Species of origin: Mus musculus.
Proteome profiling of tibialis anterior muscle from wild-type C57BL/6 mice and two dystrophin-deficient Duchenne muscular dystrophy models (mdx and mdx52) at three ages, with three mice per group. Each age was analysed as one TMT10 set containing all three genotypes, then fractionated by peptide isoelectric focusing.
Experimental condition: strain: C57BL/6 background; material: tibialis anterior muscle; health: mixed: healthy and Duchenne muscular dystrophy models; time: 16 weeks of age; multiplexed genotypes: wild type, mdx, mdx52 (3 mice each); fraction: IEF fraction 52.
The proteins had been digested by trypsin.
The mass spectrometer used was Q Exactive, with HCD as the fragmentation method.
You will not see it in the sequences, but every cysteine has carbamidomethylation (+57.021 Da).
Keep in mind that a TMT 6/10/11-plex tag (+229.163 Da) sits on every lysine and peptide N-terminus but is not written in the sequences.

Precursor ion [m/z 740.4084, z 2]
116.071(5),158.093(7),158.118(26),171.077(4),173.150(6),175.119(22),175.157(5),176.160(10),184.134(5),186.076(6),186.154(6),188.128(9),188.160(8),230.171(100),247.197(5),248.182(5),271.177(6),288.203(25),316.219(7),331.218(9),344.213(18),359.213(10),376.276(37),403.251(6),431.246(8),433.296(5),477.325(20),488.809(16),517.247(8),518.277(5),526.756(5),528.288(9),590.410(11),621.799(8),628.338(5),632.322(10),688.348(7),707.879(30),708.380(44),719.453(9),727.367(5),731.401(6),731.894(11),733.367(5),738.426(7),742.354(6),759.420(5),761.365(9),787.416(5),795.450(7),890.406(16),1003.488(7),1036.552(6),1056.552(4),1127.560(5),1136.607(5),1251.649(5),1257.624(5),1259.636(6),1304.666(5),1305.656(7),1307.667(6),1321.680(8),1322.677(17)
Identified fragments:
376.276,y1
477.325,y2
590.410,y3
719.453,y4
1136.607,y8
344.213,b1
431.246,b2
518.277,b3
632.322,b4
761.365,b5
890.406,b6
1003.488,b7
316.219,a1
403.251,a2
733.367,a5
731.401,p-H2O^2+
731.894,p-NH3^2+
230.171,tag ion
Interpretation: NSSNEELTK
Estimated probability: 99%
Error: +2.7 ppm
Matched intensity: 41%
Protein match: F-BAR domain only protein 2 (Fcho2, Q3UQN2)
Protein's organism: Mus musculus